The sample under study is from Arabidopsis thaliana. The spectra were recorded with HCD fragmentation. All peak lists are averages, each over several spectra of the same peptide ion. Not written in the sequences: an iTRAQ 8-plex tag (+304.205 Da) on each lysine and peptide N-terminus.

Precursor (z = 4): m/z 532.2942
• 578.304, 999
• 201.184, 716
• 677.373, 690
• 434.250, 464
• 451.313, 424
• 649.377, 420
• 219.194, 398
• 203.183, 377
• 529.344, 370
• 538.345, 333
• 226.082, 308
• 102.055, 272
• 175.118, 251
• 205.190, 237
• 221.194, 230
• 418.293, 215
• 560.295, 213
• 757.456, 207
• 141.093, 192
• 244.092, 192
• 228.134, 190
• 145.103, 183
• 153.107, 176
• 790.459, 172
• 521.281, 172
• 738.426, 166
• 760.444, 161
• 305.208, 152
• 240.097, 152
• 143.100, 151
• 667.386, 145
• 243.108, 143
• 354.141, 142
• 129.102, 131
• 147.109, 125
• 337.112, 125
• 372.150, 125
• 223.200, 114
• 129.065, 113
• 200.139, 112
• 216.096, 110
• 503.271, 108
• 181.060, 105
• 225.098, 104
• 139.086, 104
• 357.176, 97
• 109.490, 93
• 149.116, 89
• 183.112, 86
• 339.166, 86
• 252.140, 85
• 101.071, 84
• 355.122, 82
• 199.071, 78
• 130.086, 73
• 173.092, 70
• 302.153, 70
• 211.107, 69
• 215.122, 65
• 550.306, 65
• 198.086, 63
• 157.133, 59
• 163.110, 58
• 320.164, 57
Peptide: ESGVINEQNLAESK (prob. 99%)
Protein: ATP synthase subunit beta, chloroplastic (atpB, P19366); Taxon: Arabidopsis thaliana; Residues the ladder does not order: N6-L10
Fragment matches: 101.071 imm Q; 102.055 imm E; 305.208 cleaved tag; 339.166 internal INE-H2O; 354.141 internal NEQ-H2O; 357.176 internal INE; 372.150 internal NEQ; 434.250 b1; 451.313 y1; 503.271 b2-H2O; 521.281 b2; 538.345 y2; 550.306 a3; 560.295 b3-H2O; 578.304 b3; 649.377 y3-H2O; 667.386 y3; 677.373 b4; 738.426 y4; 790.459 b5